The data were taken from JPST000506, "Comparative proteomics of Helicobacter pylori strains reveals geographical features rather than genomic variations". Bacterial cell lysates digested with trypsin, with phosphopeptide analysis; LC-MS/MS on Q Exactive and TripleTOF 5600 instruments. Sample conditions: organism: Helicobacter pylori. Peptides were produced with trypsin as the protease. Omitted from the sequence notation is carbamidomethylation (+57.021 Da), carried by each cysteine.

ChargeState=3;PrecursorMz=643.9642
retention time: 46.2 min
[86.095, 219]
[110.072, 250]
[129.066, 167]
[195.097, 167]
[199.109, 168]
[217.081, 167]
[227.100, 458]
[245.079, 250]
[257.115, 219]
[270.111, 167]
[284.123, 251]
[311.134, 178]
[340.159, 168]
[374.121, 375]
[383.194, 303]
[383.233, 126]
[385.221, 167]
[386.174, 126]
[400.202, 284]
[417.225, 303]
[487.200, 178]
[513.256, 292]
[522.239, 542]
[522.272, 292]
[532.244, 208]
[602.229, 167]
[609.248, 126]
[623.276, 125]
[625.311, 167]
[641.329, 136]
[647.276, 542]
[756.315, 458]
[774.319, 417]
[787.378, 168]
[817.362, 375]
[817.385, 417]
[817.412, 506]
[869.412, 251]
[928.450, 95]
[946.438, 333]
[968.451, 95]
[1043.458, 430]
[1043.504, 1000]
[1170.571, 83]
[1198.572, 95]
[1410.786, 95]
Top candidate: DEEIDATIPEGIDDQNR
P(correct): 0.99
Alternative assignments: none in contention
Modifications: none
Precursor error: +5.6 ppm
Bond coverage: 11 of 16
Organism: Helicobacter pylori
Matched peaks: y9++ = 522.239 | y5 = 647.276 | PE internal = 227.100 | b7-H2O = 756.315 | y9 = 1043.458 | b7 = 774.319 | y7 = 817.385 | b3 = 374.121 | y8 = 946.438 | y3 = 417.225 | y9-H2O++ = 513.256 | y3-NH3 = 400.202 | b8-H2O = 869.412 | PEG internal = 284.123 | b2 = 245.079 | immonium L/I = 86.095 | y4 = 532.244 | b4 = 487.200 | PE-CO internal = 199.109 | a2 = 217.081 | b5 = 602.229 | ATIP internal = 383.233